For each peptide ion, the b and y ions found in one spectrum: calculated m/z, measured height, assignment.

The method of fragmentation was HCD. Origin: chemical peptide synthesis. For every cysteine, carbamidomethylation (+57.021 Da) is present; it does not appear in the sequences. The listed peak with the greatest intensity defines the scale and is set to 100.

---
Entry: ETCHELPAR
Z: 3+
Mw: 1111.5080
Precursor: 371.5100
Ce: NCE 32
mz: [172.108, 175.119, 246.156, 343.209, 361.701, 441.716, 456.293, 492.240, 528.187, 585.336, 722.394]
intensity: [21, 68, 28, 100, 13, 5, 12, 2, 3, 16, 4]
ion: ["y3++", "y1+", "y2+", "y3+", "y6++", "y7++", "y4+", "y8++", "b4+", "y5+", "y6+"]

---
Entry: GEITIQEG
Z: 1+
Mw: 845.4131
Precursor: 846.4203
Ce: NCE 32
mz: [187.071, 300.155, 333.140, 401.203, 446.225, 514.287]
intensity: [76, 71, 63, 100, 24, 21]
ion: ["b2+", "b3+", "y3+", "b4+", "y4+", "b5+"]

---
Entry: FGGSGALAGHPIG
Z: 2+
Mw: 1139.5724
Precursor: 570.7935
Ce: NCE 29
mz: [189.123, 205.097, 262.119, 286.176, 332.692, 349.151, 396.722, 406.172, 423.235, 428.209, 440.238, 468.749, 476.735, 477.209, 480.257, 497.259, 533.277, 551.294, 590.293, 661.330, 664.378, 735.415, 792.436, 855.411, 879.468, 936.490, 952.464, 993.511]
intensity: [4, 80, 42, 89, 3, 20, 2, 9, 13, 7, 3, 3, 3, 21, 55, 8, 11, 100, 11, 7, 93, 35, 77, 21, 30, 52, 2, 70]
ion: ["y2+", "b2+", "b3+", "y3+", "y7++", "b4+", "y9++", "b5+", "y4+", "b10++", "y10++", "y11++", "b11++", "b6+", "y5+", "y12++", "b12++", "y6+", "b7+", "b8+", "y7+", "y8+", "y9+", "b10+", "y10+", "y11+", "b11+", "y12+"]

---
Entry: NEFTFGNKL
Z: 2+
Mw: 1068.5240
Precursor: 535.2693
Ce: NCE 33
mz: [132.102, 244.093, 260.197, 289.668, 340.192, 374.240, 391.161, 431.261, 492.209, 578.330, 679.377, 826.446, 955.488]
intensity: [7, 100, 31, 2, 5, 14, 39, 55, 6, 61, 69, 83, 6]
ion: ["y1+", "b2+", "y2+", "y5++", "y6++", "y3+", "b3+", "y4+", "b4+", "y5+", "y6+", "y7+", "y8+"]

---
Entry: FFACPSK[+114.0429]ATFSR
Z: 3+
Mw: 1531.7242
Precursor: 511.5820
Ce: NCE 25
mz: [175.119, 262.151, 295.144, 366.181, 409.219, 412.225, 504.267, 510.267, 526.212, 581.304, 584.282, 619.801, 693.335, 823.442, 910.474, 1007.527]
intensity: [6, 6, 31, 10, 17, 4, 100, 28, 11, 38, 39, 50, 26, 6, 4, 45]
ion: ["y1+", "y2+", "b2+", "b3+", "y3+", "y6++", "y8++", "y4+", "b4+", "y5+", "y9++", "y10++", "y11++", "y6+", "y7+", "y8+"]

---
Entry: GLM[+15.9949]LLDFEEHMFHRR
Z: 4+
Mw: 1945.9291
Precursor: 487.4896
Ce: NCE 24
mz: [171.113, 175.119, 295.154, 318.148, 338.168, 373.698, 381.182, 430.205, 431.232, 442.227, 468.547, 506.242, 506.748, 543.937, 571.270, 592.948, 644.804, 659.343, 702.317, 758.859, 815.401]
intensity: [41, 10, 3, 32, 2, 2, 1, 19, 6, 10, 24, 47, 15, 62, 15, 100, 22, 2, 66, 50, 6]
ion: ["b2+", "y1+", "y6+++", "b3+", "y7+++", "y5++", "y8+++", "y9+++", "b4+", "y6++", "y10+++", "y11+++", "y7++", "y12+++", "y8++", "y13+++", "y9++", "b6+", "y10++", "y11++", "y12++"]